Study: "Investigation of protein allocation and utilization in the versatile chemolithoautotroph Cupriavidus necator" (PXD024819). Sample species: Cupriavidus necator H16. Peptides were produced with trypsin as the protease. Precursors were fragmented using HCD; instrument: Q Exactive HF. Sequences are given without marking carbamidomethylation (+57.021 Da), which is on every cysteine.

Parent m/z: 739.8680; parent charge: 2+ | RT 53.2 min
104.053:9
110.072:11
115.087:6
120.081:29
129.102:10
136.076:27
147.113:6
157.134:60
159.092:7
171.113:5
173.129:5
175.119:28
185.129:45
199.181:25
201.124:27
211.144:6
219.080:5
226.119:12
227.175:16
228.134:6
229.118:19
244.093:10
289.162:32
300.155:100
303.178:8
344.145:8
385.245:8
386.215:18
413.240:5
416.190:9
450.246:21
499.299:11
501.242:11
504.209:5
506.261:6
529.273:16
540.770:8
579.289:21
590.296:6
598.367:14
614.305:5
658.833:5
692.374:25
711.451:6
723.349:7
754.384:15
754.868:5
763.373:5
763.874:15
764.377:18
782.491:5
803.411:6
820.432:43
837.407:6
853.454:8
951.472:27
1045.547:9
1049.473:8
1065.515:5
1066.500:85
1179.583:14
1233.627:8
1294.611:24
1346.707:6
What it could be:
1) ALDLN(deam)MQLEFQR - 0.99
Molecular formula: C64H103N17O21S
Monoisotopic mass: 1477.7235 Da
Precursor mass error: -1.4 ppm
Matched intensity: 60%
Bonds covered: 10 of 11
From protein: Aconitate hydratase (acnA, Q0K8F1)
Taxon: Cupriavidus necator
Measured neutral mass: 1477.721 Da
Residues the ladder does not order: A1-L2
Fragment assignments:
104.053:9 = immonium M
110.072:11 = none
115.087:6 = none
120.081:29 = immonium F
129.102:10 = none
136.076:27 = none
147.113:6 = none
157.134:60 = a2
159.092:7 = none
171.113:5 = none
173.129:5 = none
175.119:28 = y1
185.129:45 = b2
199.181:25 = none
201.124:27 = internal LD-CO
211.144:6 = none
219.080:5 = none
226.119:12 = none
227.175:16 = none
228.134:6 = none
229.118:19 = internal LD
244.093:10 = none
289.162:32 = none
300.155:100 = b3
303.178:8 = y2
344.145:8 = internal DLN(deam)
385.245:8 = a4
386.215:18 = none
413.240:5 = b4
416.190:9 = none
450.246:21 = y3
499.299:11 = none
501.242:11 = none
504.209:5 = none
506.261:6 = none
529.273:16 = none
540.770:8 = none
579.289:21 = y4
590.296:6 = y9++
598.367:14 = none
614.305:5 = none
658.833:5 = none
692.374:25 = y5
711.451:6 = none
723.349:7 = none
754.384:15 = none
754.868:5 = none
763.373:5 = none
763.874:15 = none
764.377:18 = none
782.491:5 = none
803.411:6 = y6-NH3
820.432:43 = y6
837.407:6 = none
853.454:8 = none
951.472:27 = y7
1045.547:9 = none
1049.473:8 = y8-NH3
1065.515:5 = none
1066.500:85 = y8
1179.583:14 = y9
1233.627:8 = none
1294.611:24 = y10
1346.707:6 = none